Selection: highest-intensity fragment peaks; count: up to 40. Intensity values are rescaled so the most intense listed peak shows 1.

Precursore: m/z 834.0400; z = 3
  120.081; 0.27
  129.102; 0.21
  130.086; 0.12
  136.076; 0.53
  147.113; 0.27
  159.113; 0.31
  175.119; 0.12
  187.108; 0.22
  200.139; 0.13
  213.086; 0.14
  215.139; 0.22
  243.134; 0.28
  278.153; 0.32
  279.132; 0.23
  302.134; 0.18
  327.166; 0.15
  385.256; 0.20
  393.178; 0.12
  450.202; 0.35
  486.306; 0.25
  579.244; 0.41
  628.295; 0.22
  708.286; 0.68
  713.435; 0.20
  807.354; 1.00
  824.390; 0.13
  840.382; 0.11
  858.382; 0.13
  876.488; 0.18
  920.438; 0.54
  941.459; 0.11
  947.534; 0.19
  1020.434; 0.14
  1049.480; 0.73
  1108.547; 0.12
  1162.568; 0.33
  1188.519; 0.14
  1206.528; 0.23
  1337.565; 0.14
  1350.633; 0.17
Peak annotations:
y1 +K: 147.113
y2 +M: 278.153
y3 +D: 393.178
y4 +G: 450.202
y5 +E: 579.244
y6 +E: 708.286
y7 +V: 807.354
y8 +I: 920.438
y9 +E: 1049.480
y10 +I: 1162.568
y12 +GM: 1350.633
b2 +SV: 187.108
b3 +D: 302.134
b6 +PTQ: 628.295
b8 +TE: 858.382
b11 +YQG: 1206.528
b12 +M: 1337.565
y1-H2O: 129.102
y1-NH3: 130.086
b11-H2O: 1188.519
a2: 159.113
int. DP: 213.086
int. IE-CO: 215.139
int. IE: 243.134
int. PTQ: 327.166
imm Y: 136.076
Putative peptide: SVDPTQTEYQGMIEIVEEGDMK isolated at M+1 (prob. 0.65); alternatively SVDPTQTEYQ(deam)GMIEIVEEGDMK (prob. 0.25)
A deamidated peptide is hard to tell from a heavier isotope of the unmodified one.
Observed mass: 2499.098 Da (M+1 peak)

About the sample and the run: Sample: Homo sapiens. Cleaved with trypsin. Fragmentation was carried out by HCD.